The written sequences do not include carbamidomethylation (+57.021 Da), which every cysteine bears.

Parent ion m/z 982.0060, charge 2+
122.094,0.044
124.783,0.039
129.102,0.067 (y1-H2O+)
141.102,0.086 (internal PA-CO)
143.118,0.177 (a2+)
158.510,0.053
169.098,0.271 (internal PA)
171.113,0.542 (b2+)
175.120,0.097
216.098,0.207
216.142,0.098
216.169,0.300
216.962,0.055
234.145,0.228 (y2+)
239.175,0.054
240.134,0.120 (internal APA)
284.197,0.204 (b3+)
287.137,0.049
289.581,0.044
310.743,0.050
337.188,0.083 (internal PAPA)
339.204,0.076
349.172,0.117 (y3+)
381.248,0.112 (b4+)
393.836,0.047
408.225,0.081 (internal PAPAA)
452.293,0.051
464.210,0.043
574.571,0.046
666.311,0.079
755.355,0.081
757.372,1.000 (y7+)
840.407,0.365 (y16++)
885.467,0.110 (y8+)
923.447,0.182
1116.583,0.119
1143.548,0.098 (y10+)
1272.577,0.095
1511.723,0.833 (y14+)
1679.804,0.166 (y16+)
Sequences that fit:
1) AVIPAPAAEEEKPPVDDSK: almost certain, 99%
PTMs: none | Calculated mass: 1961.9946 Da | Share of listed intensity explained: 71% | Backbone bonds with an ion: 9 of 18 | From protein: Remorin C-terminal domain-containing protein (LOC100841796, I1J014)

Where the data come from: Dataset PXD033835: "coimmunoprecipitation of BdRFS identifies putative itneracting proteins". The sample originates from Brachypodium distachyon. Digestion enzyme: trypsin. The peptides were measured on Q Exactive HF. Fragment peaks have been charge-reduced to 1+ wherever their charge could be determined.